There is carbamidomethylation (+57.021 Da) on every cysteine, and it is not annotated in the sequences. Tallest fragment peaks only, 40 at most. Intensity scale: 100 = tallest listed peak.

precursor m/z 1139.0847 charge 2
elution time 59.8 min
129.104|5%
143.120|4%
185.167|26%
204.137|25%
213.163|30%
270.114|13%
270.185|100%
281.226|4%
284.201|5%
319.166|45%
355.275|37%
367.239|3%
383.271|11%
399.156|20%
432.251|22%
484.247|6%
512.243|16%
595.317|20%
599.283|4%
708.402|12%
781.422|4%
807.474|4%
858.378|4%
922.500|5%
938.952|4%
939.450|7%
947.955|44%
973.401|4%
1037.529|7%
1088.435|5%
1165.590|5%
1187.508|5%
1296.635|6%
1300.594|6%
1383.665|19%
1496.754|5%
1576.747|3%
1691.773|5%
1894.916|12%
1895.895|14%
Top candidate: VIGLPGDEISMQDDVLYLN(+0.98)GK
Probability: 99%
Not ruled out: none
Modified residues: deamidation on N19
Theoretical neutral mass: 2276.1246 Da
Share of listed intensity explained: 89%
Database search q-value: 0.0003
Assigned peaks: 270.185 = b3; 319.166 = y3; 947.955 = y17^2+; 355.275 = a4; 213.163 = b2; 185.167 = a2; 204.137 = y2; 432.251 = y4; 595.317 = y5; 399.156 = int. PGDE; 1383.665 = y12; 512.243 = int. PGDEI; 270.114 = int. PGD; 1894.916 = y17; 708.402 = y6; 383.271 = b4; 939.450 = y17-H2O^2+ isotope; 1037.529 = y9; 1296.635 = y11; 1165.590 = y10; 284.201 = int. IGL; 922.500 = y8; 1496.754 = y13; 129.104 = y1-H2O; 807.474 = y7; 938.952 = y17-H2O^2+; 781.422 = b8

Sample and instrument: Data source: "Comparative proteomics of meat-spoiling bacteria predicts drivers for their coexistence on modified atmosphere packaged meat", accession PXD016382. Experimental condition: material: bacterial cells; medium: meat simulation medium; time: exponential growth phase. Proteolysis was carried out with trypsin. Fragmentation: HCD; instrument: Q Exactive HF-X.